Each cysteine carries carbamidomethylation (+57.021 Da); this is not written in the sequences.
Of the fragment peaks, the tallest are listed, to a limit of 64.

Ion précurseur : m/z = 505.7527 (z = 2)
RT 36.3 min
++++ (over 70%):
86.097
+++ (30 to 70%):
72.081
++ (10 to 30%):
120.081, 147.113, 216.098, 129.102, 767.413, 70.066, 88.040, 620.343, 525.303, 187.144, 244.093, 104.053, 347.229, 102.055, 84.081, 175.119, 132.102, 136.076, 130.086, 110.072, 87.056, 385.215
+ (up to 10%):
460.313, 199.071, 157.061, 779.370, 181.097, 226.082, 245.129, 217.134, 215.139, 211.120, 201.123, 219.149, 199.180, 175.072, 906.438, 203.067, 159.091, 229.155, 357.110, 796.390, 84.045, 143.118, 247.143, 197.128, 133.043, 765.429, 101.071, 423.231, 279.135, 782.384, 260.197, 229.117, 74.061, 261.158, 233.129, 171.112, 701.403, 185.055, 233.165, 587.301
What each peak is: imm E-H2O (84.045), imm K-NH3 (84.081), imm L/I (86.097), a_1 (87.056), imm E (102.055), imm F (120.081), y_1-H2O (129.102), y_1-NH3 (130.086), imm C(cam) (133.043), y_1 (147.113), a_2 (216.098), b_2-H2O (226.082), b_2 (244.093), y_2 (260.197), y_3 (347.229), y_4 (460.313), y_5 (620.343), y_6 (767.413)
ID: NEFCLSIK, firm
Molecular formula: C44H71N11O14S
Calculated mass: 1009.4903 Da
Mass error: +0.6 ppm
Intensity explained: 46%
Bond coverage: 6 of 7
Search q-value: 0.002
From protein: C-type lectin domain-containing protein (PSYICH_LOCUS153, A0A9P0G791)
Residues: 125-132
Protein's organism: Psylliodes chrysocephalus
Observed mass: 1009.491 Da

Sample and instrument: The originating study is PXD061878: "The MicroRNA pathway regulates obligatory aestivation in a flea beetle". Taxon: Psylliodes chrysocephalus. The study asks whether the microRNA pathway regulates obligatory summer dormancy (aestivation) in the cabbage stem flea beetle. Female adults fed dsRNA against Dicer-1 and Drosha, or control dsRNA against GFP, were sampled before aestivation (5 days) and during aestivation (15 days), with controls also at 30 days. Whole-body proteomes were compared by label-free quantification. The peptides result from digestion with trypsin. Fragmentation: HCD; instrument: Q Exactive.